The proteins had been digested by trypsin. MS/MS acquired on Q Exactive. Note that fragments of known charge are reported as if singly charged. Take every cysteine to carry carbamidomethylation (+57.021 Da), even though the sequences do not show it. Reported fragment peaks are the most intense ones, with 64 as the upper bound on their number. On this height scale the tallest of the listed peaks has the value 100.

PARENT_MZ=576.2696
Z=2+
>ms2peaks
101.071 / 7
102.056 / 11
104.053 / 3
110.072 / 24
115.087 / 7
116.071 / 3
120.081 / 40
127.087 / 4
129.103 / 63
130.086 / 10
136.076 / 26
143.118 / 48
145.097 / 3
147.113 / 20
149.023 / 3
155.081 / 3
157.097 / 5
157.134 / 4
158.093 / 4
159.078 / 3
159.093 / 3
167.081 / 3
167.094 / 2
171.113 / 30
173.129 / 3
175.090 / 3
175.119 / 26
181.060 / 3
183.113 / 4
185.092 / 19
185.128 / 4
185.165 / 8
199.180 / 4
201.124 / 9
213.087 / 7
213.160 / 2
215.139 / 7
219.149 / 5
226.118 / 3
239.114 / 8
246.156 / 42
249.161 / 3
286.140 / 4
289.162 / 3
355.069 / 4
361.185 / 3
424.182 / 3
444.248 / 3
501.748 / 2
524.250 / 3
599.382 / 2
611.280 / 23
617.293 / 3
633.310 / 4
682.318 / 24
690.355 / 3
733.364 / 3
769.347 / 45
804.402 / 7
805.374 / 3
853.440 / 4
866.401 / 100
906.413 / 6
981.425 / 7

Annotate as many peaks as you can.
175.12 (y1); 246.16 (y2); 361.19 (y3); 524.25 (y4); 611.28 (y5); 682.32 (y6); 769.35 (y7); 866.40 (y8); 981.43 (y9); 171.11 (b2); 286.14 (b3); 158.09 (y1-NH3); 143.12 (a2); 157.10 (PS-CO internal); 159.08 (SA internal); 167.08 (PS-H2O internal); 185.09 (PS internal); 213.09 (DP internal); 136.08 (Y immonium)

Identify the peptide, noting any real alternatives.
* GLDPSASYDAR [99%]

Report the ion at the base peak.
m/z 866.401 is labelled y8, which refers to the last 8 residues (PSASYDAR), charge 1+.

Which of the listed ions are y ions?
y1, y2, y3, y4, y5, y6, y7, y8 and y9.

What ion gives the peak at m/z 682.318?
The peak at m/z 682.318 belongs to y6, i.e. the last 6 residues (ASYDAR), charge 1+.